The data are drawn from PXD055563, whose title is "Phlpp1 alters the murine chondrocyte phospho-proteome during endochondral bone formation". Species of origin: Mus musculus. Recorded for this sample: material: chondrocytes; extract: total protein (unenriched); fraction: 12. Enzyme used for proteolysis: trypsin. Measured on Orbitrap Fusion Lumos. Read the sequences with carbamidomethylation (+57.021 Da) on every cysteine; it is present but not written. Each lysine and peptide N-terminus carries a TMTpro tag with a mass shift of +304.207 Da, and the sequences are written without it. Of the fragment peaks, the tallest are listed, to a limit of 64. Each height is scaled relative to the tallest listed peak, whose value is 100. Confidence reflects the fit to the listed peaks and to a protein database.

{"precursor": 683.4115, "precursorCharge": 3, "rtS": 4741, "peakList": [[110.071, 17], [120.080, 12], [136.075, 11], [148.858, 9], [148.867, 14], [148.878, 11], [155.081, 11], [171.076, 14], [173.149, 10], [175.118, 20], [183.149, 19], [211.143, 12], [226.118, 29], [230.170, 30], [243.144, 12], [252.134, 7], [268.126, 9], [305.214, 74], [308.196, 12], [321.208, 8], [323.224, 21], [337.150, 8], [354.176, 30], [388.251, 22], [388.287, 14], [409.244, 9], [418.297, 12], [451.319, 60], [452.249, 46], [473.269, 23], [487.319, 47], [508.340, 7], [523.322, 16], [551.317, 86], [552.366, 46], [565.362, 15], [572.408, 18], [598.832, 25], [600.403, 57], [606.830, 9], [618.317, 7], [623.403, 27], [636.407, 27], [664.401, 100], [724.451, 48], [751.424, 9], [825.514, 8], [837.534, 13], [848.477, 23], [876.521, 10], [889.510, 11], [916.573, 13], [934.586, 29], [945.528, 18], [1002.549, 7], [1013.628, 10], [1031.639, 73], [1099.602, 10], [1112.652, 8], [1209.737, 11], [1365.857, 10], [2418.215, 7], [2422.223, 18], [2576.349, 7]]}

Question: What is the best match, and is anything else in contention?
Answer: M[Oxidation]VIPQQPPLTATK
Est. probability: 90%

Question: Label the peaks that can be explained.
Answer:
  451.319 y1
  552.366 y2
  623.403 y3
  724.451 y4
  837.534 y5
  934.586 y6
  1031.639 y7
  452.249 b1
  551.317 b2
  664.401 b3
  889.510 b5
  916.573 y6-H2O
  1013.628 y7-H2O
  487.319 b2-CH4SO
  600.403 b3-CH4SO
  825.514 b5-CH4SO
  523.322 a2
  636.407 a3
  183.149 int(IP-CO)
  211.143 int(IP)
  226.118 int(PQ)
  308.196 int(PPL)
  354.176 int(PQQ)
  409.244 int(PPLT)
  305.214 intact tag